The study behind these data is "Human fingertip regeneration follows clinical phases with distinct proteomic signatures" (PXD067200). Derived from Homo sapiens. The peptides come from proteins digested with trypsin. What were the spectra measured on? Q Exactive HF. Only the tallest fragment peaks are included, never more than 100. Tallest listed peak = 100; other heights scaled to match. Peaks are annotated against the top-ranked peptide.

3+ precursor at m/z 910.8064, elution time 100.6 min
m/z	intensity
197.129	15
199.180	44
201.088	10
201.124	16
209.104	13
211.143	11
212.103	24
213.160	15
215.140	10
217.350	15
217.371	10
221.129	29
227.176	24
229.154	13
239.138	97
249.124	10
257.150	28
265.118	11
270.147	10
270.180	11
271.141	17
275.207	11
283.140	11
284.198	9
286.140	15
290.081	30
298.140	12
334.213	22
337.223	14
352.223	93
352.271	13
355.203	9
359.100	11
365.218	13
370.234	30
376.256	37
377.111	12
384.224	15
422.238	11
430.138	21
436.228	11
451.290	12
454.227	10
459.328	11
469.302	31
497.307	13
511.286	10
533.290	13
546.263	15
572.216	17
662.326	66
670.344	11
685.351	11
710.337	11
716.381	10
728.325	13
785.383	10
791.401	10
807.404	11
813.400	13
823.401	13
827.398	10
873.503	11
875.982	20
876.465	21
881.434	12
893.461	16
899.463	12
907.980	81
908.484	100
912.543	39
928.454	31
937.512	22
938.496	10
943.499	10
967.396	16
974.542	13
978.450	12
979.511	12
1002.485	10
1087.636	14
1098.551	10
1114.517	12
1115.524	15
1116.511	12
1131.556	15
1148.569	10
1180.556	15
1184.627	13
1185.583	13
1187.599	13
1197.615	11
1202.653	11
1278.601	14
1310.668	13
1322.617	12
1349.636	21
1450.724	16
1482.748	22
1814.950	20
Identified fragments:
229.15 a2
239.14 b2-H2O
257.15 b2
275.21 y2
286.14 internal GDL
352.22 b3-H2O
359.10 internal C[Carbamidomethyl]ES-H2O
365.22 internal PGPI
370.23 b3
377.11 internal C[Carbamidomethyl]ES
451.29 b4-H2O
459.33 y4
469.30 b4
827.40 b7-H2O
873.50 y8
875.98 y17-CH4SO++
899.46 y17-NH3++
907.98 y17++
908.48 y17++ isotope
943.50 y18++
974.54 y9
1087.64 y10
1131.56 y21++
1202.65 y11
1814.95 y17
Best candidate: [Acetyl]-LTLVC[Carbamidomethyl]ESAPGPITM[Oxidation]DLTGDLEALKK
Reliability: fair, 70%
Not ruled out: [Acetyl]-LTLVC[Carbamidomethyl]ESAP[Oxidation]GPITMDLTGDLEALKK, speculative, 5%